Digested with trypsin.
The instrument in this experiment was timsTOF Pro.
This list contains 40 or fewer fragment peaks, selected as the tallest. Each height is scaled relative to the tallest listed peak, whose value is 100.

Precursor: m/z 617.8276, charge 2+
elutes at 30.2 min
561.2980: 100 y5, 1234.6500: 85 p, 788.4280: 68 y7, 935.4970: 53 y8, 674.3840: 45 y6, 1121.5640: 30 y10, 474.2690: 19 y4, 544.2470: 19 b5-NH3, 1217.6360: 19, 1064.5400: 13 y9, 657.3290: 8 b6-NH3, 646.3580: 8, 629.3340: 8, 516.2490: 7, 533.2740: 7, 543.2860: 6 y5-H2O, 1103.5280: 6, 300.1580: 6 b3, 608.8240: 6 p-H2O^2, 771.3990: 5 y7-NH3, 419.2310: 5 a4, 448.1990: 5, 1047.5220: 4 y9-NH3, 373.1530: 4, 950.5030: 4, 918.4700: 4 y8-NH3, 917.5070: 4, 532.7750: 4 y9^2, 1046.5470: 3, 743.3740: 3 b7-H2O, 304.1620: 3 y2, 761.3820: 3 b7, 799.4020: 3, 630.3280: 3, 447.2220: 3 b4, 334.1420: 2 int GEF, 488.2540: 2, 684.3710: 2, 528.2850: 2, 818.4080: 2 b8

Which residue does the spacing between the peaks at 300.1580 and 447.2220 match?
They sit 147.0640 apart, and that matches phenylalanine (F) (residue mass 147.0684).

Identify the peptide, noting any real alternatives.
LGEFNISGLER
Confidence: 0.99
Alternatives: n/a

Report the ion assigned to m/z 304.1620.
The ion y2 gives the peak at m/z 304.1620; it corresponds to the last 2 residues (ER), charge 1+.

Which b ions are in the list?
b3, b4, b7 and b8.

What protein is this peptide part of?
Chaperone DnaK (L914_12565, W2N1C1), residues 673 to 683; the same sequence is also encoded elsewhere (other genes: 4).